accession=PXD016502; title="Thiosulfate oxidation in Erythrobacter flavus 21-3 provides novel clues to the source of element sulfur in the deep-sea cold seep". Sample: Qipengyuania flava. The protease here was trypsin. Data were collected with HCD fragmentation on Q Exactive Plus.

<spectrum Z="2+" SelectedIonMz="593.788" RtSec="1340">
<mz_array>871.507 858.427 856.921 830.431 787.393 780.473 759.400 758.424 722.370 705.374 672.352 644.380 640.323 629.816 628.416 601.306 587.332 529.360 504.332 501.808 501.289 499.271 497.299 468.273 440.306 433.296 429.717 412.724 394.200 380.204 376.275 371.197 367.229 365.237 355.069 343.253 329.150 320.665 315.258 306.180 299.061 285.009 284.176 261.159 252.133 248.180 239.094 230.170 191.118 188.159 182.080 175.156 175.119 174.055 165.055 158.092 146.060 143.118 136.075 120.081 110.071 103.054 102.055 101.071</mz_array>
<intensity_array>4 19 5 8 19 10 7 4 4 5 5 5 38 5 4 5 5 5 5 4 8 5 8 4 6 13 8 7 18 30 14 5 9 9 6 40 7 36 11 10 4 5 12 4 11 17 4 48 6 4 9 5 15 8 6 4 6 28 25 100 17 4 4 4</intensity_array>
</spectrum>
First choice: (tmt)-HTGDFAFY, probability 98%
Modifications: a TMT 6/10/11-plex tag on the N-terminus | Calculated mass: 1185.5658 Da | Matched intensity: 49% | Bonds covered: 6 of 7 | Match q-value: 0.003 | Termini: one end was not made by the enzyme
Annotation: {"120.081": "imm. F", "230.170": "whole tag", "640.323": "b4", "320.665": "b4^2", "136.075": "imm. Y", "858.427": "b6", "787.393": "b5", "394.200": "b5^2", "110.071": "imm. H", "182.080": "y1", "367.229": "b1", "830.431": "a6", "497.299": "a3", "429.717": "b6^2", "329.150": "y2", "759.400": "a5", "468.273": "b2"}